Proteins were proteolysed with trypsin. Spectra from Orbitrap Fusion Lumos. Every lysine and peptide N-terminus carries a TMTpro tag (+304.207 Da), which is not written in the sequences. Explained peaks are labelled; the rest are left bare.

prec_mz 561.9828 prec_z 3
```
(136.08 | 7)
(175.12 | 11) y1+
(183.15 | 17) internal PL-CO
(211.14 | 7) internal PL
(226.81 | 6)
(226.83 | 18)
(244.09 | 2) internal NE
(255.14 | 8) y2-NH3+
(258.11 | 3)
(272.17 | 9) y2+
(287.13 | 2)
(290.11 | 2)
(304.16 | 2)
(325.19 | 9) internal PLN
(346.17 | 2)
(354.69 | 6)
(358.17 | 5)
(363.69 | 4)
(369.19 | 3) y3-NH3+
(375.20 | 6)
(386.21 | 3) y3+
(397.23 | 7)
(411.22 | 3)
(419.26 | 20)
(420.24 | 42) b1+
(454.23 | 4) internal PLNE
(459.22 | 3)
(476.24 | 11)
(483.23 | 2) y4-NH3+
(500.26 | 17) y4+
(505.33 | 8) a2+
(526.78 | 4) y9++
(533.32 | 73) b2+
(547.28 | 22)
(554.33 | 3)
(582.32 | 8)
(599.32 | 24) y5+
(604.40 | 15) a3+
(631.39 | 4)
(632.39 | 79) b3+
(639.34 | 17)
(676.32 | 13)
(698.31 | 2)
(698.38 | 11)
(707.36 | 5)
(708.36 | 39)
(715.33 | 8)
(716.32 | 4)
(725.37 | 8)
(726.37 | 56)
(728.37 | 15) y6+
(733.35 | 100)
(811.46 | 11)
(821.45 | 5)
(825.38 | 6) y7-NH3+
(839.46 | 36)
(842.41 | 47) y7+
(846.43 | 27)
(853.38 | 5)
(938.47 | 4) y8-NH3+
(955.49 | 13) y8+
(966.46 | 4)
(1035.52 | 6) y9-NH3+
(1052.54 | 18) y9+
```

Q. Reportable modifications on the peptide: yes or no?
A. No modification to report.

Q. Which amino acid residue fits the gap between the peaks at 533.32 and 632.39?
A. The residue matching the gap of 99.07 is valine (V), residue mass 99.07.

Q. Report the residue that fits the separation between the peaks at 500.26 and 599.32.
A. Gap: 99.06 | Match: valine (V) | Residue mass: 99.07

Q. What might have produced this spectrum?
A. DLVPLNEVNNPR, confident
Further peaks fit a co-eluting peptide: NYGSLIGEATAER, charge 3, m/z 562.30; its peaks: 304.16 y2+; 375.20 y3+; 476.24 y4+; 547.28 y5+; 639.34 b3+; 676.32 y6+; 726.37 b4+; 733.35 y7+; 839.46 b5+; 846.43 y8+